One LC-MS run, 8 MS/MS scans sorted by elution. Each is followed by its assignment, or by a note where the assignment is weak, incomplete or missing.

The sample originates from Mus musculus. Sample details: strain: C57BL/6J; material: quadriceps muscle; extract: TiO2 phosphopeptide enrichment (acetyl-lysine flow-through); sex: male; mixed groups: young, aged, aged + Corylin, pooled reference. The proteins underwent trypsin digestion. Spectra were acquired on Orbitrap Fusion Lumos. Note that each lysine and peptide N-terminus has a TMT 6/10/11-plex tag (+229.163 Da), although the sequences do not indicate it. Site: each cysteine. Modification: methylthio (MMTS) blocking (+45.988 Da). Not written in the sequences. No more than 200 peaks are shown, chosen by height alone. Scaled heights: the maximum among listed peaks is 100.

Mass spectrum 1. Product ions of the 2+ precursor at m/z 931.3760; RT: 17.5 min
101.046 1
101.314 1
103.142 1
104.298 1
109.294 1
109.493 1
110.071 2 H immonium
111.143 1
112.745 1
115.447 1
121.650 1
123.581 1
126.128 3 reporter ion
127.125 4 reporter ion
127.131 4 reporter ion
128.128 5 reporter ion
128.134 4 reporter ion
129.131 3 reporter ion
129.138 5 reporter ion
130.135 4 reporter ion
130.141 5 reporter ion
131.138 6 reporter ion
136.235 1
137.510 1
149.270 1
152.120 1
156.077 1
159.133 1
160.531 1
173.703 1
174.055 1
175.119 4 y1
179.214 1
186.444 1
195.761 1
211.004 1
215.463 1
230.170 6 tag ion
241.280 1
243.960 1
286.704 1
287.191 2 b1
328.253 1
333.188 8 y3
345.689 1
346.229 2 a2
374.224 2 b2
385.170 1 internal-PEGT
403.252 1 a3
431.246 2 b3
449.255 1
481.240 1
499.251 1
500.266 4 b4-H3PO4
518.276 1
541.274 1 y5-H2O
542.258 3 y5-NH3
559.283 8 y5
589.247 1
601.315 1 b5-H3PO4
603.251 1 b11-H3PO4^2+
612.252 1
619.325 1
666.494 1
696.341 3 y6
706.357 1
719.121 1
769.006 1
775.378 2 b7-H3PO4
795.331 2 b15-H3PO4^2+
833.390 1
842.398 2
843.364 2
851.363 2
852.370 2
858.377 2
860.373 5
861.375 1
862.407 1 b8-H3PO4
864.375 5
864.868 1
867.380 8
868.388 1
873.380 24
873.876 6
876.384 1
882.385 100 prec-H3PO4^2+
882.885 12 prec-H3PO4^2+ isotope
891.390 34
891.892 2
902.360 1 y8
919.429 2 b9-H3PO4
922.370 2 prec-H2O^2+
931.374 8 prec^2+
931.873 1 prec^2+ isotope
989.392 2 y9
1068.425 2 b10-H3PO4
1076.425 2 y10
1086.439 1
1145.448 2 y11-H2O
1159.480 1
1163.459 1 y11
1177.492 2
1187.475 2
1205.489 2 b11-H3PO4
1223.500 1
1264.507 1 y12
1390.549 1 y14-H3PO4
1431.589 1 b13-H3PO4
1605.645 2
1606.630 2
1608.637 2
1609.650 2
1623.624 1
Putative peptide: GSGS(+79.97)TSSSGCHPEGTR
Conf.: 90%
Could also be: GSGSTS(+79.97)SSGCHPEGTR (5%)
The site of the modification is ambiguous.
Calculated mass: 1860.7335 Da | Precursor mass error: +2.1 ppm

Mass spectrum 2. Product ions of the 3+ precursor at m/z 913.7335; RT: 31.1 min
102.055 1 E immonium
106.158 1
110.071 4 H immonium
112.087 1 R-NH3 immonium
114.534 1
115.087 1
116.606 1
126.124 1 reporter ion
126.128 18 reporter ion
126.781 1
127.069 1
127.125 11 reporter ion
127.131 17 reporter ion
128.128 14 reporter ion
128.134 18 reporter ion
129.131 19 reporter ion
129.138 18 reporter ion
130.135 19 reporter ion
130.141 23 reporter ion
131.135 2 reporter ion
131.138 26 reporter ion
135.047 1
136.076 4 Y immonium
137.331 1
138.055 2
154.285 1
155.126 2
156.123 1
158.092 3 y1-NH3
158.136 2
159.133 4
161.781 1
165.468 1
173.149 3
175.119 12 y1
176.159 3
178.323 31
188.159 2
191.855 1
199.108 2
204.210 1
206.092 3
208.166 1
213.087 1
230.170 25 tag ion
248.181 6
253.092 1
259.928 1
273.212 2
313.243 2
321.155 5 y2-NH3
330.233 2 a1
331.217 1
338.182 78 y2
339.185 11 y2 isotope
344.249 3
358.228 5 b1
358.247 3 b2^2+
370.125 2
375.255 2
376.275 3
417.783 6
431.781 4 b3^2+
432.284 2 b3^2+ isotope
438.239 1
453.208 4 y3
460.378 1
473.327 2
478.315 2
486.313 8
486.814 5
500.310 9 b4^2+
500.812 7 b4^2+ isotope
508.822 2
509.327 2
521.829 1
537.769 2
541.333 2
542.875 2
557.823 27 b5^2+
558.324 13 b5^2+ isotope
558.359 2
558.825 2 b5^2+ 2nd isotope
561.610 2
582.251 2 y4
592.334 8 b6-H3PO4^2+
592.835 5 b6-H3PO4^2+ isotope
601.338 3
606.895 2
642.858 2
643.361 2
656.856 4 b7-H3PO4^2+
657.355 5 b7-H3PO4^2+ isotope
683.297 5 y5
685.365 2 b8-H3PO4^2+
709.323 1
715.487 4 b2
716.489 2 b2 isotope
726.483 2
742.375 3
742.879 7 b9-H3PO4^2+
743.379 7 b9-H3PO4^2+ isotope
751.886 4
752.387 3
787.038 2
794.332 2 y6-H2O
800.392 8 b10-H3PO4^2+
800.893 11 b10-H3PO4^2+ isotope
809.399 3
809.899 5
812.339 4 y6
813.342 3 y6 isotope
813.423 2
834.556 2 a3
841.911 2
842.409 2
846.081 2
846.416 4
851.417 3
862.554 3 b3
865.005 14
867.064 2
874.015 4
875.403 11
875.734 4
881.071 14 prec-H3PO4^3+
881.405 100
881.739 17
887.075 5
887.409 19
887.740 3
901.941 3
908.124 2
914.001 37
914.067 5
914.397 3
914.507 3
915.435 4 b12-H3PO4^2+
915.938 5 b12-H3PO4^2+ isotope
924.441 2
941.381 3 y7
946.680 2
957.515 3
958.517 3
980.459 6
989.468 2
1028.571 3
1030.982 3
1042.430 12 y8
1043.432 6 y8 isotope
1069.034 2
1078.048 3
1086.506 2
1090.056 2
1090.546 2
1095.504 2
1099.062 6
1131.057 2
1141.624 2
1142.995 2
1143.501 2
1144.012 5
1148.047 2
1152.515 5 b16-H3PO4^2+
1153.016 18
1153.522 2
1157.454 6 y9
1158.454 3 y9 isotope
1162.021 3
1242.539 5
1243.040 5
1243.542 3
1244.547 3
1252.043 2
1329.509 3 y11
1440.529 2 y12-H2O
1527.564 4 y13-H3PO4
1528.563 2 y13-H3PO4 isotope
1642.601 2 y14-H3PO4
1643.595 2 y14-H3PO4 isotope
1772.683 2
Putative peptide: QKFHDS(+79.97)EGDDTEETEDYR
Conf.: 99%
Calculated mass: 2738.1751 Da | Precursor mass error: +1.3 ppm

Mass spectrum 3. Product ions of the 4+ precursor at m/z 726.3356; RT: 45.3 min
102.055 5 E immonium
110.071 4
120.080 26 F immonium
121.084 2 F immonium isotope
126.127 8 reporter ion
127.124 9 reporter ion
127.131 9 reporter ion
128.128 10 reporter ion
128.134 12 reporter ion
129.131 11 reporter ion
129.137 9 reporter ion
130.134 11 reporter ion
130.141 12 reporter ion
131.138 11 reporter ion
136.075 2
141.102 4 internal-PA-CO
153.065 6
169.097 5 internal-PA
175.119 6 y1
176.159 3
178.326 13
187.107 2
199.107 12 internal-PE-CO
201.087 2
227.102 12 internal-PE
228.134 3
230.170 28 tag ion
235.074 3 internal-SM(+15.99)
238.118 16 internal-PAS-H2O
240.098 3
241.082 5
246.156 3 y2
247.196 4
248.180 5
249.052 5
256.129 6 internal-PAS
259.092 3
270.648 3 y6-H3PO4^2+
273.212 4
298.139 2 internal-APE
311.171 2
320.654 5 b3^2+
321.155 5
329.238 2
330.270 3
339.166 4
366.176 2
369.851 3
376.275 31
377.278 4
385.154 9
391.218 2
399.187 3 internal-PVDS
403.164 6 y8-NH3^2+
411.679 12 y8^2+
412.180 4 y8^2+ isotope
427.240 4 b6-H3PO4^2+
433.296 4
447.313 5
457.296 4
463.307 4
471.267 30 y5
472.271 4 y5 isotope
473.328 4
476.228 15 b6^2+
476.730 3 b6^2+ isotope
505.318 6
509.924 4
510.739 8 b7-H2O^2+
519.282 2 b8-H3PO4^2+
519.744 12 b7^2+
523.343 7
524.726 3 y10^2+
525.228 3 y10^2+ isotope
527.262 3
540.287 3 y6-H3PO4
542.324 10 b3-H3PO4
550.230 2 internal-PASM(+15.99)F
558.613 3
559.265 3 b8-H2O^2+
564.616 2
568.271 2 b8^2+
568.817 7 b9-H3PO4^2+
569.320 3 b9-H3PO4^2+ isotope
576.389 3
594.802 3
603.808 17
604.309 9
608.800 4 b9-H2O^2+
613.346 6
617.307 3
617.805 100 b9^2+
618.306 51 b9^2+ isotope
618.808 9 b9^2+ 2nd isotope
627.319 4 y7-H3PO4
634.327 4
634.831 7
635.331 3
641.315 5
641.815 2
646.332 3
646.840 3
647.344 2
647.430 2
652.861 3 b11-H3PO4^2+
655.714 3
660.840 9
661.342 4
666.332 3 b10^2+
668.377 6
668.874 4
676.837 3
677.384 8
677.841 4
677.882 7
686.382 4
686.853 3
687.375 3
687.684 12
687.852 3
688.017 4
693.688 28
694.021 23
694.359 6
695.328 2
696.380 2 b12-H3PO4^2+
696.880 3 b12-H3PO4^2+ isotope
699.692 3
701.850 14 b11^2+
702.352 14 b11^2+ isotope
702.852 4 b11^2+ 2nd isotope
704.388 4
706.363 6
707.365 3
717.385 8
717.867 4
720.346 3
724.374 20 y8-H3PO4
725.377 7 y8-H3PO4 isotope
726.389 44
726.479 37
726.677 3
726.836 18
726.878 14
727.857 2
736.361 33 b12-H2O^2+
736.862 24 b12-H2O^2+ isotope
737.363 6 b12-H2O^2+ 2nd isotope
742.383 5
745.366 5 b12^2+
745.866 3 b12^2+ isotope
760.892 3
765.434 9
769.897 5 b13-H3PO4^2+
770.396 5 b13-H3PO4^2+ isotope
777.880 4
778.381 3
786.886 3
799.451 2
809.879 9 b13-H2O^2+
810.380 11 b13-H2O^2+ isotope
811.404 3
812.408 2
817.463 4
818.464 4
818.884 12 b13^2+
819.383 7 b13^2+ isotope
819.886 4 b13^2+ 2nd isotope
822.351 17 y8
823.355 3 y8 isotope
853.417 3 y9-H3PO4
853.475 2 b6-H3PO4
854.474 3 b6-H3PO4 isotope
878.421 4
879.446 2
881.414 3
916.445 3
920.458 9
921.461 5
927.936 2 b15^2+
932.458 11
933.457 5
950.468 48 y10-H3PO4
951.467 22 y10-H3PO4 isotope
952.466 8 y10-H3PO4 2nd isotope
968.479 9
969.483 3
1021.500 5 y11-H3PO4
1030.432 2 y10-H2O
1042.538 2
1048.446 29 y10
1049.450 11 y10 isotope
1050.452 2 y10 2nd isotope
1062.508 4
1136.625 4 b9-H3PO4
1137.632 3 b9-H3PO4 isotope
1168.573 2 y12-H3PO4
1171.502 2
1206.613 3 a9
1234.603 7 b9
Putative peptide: SRS(+79.97)PVDSPVPASM(+15.99)FAPEPSS(+79.97)PGAAR
Conf.: 80%
Could also be: S(+79.97)RSPVDSPVPASM(+15.99)FAPEPSS(+79.97)PGAAR (10%); SRS(+79.97)PVDSPVPASM(+15.99)FAPEPS(+79.97)SPGAAR (5%)
The site of the modification is ambiguous.

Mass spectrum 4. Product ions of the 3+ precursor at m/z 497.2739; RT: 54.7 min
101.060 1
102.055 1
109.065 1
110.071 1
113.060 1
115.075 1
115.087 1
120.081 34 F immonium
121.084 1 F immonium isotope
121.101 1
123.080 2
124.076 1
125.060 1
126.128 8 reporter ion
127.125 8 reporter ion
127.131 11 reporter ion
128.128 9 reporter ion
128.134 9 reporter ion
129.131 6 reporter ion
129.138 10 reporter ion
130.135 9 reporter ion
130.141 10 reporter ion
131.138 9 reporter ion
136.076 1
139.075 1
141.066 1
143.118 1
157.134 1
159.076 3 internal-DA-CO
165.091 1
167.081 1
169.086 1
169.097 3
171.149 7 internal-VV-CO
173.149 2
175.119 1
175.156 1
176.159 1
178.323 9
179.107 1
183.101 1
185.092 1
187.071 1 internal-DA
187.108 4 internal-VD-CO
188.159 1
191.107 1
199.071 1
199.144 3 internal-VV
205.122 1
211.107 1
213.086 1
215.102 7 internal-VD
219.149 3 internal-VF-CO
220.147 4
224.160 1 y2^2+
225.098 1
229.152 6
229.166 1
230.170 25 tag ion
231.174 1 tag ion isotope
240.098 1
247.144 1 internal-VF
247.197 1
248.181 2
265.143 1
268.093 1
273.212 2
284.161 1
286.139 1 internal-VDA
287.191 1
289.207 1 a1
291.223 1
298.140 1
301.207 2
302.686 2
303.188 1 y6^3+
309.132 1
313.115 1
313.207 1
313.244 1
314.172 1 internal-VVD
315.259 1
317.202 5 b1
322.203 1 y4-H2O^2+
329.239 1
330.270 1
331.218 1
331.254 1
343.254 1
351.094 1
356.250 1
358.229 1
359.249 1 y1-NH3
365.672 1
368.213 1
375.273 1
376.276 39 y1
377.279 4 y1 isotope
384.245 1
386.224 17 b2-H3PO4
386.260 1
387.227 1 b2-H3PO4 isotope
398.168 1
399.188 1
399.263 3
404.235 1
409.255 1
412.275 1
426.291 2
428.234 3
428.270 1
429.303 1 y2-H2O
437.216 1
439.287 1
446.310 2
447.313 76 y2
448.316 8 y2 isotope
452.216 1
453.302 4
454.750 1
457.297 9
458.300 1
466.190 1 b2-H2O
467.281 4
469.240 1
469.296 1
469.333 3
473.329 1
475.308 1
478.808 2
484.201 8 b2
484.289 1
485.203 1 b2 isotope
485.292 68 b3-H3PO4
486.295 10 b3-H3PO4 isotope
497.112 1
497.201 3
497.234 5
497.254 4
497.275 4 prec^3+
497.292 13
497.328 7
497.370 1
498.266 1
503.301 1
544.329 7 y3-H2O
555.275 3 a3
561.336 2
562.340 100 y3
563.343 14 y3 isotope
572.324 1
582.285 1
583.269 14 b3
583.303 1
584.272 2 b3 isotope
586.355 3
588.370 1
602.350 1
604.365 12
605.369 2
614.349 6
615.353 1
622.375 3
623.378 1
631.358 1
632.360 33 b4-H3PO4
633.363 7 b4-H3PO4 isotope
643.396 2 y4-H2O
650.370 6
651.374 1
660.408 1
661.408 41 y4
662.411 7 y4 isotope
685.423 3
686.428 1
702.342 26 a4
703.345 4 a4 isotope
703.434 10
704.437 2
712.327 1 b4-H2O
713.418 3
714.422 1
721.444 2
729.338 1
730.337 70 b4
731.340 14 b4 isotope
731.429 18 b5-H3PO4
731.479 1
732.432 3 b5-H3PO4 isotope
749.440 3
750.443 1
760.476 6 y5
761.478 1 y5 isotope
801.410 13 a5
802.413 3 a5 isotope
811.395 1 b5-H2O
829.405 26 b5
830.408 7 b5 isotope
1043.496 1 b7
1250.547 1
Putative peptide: SS(+79.97)VFVVDAK
Conf.: 98%
Calculated mass: 1488.7995 Da | Precursor mass error: +0.3 ppm

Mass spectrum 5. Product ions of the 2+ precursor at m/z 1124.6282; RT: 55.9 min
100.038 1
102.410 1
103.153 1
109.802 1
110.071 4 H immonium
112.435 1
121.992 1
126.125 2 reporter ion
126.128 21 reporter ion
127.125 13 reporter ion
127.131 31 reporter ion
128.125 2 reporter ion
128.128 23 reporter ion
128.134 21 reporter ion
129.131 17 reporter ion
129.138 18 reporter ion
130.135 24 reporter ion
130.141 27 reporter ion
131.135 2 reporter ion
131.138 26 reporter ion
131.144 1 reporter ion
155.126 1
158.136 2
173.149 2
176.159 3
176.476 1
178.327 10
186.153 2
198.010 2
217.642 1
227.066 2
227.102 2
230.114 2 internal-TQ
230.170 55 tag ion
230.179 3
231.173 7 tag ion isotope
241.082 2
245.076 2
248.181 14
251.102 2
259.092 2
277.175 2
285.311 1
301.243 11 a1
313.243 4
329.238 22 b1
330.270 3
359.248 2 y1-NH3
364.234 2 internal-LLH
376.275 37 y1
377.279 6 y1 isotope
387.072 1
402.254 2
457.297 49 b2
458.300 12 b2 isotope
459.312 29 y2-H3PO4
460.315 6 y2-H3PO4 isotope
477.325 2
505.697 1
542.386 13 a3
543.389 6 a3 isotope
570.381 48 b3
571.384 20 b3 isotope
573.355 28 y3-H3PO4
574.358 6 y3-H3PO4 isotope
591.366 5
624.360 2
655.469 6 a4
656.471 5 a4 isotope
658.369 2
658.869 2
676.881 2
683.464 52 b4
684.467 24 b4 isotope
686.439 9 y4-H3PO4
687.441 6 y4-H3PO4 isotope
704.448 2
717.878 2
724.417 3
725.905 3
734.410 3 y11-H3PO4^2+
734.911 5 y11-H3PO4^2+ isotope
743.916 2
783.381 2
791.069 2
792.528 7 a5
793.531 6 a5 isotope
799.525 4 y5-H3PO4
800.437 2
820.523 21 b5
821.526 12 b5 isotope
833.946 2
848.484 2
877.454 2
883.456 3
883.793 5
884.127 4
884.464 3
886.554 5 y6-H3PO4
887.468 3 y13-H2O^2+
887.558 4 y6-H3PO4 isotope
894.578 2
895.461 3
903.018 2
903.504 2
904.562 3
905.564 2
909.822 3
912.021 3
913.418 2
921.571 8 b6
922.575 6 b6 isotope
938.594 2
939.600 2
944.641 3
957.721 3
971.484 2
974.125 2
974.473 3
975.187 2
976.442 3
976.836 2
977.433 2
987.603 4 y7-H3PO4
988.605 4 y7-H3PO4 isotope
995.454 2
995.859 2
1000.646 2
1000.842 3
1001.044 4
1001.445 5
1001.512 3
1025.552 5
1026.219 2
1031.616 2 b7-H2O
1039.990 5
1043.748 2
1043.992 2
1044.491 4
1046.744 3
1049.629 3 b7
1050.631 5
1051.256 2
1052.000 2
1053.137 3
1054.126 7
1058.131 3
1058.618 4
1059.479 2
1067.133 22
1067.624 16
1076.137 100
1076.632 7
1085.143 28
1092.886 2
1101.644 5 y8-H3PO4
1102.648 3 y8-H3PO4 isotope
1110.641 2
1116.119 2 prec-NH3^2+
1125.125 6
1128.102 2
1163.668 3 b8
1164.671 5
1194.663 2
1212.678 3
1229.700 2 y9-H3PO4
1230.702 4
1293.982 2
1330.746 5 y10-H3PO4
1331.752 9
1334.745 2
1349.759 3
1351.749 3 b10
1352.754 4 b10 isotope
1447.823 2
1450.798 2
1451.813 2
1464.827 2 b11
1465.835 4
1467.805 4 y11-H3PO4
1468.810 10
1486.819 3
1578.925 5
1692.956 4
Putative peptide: VQLLHTQNTSLINT(+79.97)K
Conf.: 99%
Calculated mass: 2247.2394 Da | Precursor mass error: +1.1 ppm

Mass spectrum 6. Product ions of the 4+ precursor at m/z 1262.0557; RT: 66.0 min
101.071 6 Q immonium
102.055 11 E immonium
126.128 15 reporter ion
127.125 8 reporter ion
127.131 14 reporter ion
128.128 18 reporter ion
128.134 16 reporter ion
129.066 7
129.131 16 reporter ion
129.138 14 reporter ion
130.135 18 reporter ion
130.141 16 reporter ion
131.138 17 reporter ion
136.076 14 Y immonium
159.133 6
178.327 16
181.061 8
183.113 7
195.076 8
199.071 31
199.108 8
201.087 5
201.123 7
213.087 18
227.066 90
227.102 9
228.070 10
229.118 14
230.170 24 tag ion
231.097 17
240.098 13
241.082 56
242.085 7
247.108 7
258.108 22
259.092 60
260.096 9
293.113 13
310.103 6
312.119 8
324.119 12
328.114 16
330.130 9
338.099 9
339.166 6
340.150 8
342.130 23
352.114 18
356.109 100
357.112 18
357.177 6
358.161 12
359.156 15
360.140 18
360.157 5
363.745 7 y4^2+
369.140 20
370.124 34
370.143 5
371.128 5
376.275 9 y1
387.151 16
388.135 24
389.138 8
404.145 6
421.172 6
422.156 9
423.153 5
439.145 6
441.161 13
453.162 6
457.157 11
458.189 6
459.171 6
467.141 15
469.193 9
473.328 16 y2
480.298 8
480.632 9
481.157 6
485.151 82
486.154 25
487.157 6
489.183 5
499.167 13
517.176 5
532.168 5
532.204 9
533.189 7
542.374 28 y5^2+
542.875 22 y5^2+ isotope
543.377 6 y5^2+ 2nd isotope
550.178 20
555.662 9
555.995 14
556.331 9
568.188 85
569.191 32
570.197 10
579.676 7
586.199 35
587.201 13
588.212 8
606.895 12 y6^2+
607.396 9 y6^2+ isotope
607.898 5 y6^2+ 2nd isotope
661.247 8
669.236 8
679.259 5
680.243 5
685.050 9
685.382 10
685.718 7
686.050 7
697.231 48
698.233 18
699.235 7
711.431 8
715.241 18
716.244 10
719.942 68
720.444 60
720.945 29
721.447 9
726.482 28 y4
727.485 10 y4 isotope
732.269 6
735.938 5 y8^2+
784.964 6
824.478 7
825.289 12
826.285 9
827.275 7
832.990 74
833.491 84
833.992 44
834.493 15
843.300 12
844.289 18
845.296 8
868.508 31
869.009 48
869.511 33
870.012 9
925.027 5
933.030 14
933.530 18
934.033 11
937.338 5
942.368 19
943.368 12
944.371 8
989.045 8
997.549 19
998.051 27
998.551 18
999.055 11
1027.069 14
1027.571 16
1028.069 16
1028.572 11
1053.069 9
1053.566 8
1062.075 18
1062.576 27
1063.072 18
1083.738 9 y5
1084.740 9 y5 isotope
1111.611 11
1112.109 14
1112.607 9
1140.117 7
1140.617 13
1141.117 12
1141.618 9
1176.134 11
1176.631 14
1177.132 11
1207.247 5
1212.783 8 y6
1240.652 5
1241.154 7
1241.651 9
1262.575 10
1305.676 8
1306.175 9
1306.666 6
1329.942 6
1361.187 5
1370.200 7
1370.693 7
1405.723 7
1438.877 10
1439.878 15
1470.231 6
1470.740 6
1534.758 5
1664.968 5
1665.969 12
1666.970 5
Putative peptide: MS(+79.97)DEET(+79.97)EQVEEQYEEEEEAQEEEEVQEEEKPRPK
Conf.: 25%
Could also be: MS(+79.97)DEETEQVEEQY(+79.97)EEEEEAQEEEEVQEEEKPRPK (20%); MSDEET(+79.97)EQVEEQY(+79.97)EEEEEAQEEEEVQEEEKPRPK (15%)
The site of the modification is ambiguous.

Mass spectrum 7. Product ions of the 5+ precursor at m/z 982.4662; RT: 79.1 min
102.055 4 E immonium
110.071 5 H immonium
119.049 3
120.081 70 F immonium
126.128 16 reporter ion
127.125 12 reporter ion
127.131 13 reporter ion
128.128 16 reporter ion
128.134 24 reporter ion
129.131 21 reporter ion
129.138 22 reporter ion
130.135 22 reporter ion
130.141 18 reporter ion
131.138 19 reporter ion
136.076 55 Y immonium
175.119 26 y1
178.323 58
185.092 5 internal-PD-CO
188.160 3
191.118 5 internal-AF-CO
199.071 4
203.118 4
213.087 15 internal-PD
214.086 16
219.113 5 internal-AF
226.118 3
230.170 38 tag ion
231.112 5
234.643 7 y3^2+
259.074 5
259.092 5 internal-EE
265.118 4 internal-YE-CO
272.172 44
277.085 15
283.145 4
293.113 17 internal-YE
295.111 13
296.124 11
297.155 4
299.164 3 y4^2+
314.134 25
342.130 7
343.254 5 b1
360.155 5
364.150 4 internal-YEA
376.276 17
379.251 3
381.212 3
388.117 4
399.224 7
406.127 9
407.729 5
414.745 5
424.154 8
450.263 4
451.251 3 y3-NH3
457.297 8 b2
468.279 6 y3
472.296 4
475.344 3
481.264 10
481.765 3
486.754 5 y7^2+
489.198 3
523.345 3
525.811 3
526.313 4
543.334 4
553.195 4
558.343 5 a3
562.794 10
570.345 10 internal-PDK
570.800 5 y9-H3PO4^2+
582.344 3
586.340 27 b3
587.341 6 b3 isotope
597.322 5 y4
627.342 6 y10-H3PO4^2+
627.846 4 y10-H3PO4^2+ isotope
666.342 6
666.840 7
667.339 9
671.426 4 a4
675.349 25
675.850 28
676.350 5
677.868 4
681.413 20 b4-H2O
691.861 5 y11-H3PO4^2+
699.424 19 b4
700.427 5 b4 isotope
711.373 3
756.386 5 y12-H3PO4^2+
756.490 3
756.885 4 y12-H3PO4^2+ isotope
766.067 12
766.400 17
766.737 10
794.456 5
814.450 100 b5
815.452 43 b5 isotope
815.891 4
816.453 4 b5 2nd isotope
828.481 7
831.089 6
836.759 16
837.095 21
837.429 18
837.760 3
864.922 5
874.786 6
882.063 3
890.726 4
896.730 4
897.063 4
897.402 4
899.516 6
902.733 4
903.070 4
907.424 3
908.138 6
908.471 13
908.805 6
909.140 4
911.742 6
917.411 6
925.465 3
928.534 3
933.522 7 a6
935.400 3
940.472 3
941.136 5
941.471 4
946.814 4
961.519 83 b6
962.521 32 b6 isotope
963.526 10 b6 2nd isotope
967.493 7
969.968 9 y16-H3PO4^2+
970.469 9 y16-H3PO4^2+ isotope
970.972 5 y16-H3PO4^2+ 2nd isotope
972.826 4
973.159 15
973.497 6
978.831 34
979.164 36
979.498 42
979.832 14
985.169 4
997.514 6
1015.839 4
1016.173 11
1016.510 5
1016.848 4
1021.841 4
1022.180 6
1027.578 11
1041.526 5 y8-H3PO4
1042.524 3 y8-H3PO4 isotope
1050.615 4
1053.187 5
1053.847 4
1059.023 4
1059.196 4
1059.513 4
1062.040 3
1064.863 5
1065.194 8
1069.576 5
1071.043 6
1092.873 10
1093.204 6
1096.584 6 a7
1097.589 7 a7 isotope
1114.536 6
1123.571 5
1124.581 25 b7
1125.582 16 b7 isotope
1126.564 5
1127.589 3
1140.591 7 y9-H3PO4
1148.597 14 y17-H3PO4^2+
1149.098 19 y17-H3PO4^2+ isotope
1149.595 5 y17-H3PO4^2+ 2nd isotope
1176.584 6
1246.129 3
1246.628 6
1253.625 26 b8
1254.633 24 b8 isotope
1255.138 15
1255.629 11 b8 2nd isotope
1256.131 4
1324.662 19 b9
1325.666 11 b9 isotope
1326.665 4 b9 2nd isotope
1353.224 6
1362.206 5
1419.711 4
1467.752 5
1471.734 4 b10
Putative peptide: LNEIDFYEAFMEEPMTIPDKPNSEEEIVS(+79.97)FVEEHRR
Conf.: 99%
Calculated mass: 4907.3117 Da | Precursor mass error: -3.5 ppm

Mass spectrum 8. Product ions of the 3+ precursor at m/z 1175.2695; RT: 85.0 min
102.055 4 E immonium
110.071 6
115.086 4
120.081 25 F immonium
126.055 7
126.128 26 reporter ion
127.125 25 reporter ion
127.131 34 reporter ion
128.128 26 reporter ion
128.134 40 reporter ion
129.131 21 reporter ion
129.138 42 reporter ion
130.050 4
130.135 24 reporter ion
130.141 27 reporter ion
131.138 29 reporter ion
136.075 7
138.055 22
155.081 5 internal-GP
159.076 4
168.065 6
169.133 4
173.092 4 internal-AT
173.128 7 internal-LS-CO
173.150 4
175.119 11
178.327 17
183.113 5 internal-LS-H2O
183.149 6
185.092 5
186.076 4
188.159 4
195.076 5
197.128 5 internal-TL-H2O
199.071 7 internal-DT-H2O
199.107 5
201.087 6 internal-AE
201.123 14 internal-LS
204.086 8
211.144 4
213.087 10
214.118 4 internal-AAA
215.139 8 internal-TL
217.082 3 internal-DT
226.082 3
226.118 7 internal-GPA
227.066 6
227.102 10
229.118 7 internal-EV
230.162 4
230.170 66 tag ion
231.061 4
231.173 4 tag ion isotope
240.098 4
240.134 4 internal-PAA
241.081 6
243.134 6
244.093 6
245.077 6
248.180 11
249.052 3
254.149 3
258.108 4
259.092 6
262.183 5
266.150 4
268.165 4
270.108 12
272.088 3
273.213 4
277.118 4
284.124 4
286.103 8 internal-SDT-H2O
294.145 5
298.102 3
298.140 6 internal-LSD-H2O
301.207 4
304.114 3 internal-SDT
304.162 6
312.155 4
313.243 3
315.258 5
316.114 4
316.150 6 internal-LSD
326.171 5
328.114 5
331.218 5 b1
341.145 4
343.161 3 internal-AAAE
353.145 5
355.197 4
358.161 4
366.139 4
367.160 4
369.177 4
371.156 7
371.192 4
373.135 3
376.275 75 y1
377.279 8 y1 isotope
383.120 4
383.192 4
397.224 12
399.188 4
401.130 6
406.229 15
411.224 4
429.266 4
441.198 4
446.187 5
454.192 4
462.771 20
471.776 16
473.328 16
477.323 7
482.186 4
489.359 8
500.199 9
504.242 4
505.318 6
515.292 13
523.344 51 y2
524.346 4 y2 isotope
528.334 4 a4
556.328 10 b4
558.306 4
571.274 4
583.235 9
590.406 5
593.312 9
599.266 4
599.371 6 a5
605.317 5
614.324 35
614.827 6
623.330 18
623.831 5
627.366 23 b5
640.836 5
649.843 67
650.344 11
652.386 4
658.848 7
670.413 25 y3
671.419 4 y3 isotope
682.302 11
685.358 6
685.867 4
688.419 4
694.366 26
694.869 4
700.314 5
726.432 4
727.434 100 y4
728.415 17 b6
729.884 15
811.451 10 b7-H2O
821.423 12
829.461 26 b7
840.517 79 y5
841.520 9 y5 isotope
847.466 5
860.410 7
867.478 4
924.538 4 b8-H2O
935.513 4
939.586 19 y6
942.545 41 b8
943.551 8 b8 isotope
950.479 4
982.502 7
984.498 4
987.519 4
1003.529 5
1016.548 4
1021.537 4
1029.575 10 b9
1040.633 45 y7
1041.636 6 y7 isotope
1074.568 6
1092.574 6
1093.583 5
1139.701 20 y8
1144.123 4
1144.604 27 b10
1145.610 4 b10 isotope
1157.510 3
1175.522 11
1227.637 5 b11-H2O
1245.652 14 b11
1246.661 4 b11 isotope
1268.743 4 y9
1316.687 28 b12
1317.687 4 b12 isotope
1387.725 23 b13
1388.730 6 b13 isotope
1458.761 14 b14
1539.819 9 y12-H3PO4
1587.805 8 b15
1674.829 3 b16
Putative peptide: TGPAATTLSDTAAAESLVDS(+79.97)SEVTVIGFFK
Conf.: 45%
Could also be: TGPAATTLSDTAAAESLVDSS(+79.97)EVTVIGFFK (40%); TGPAATTLSDTAAAES(+79.97)LVDSSEVTVIGFFK (15%)
The site of the modification is ambiguous.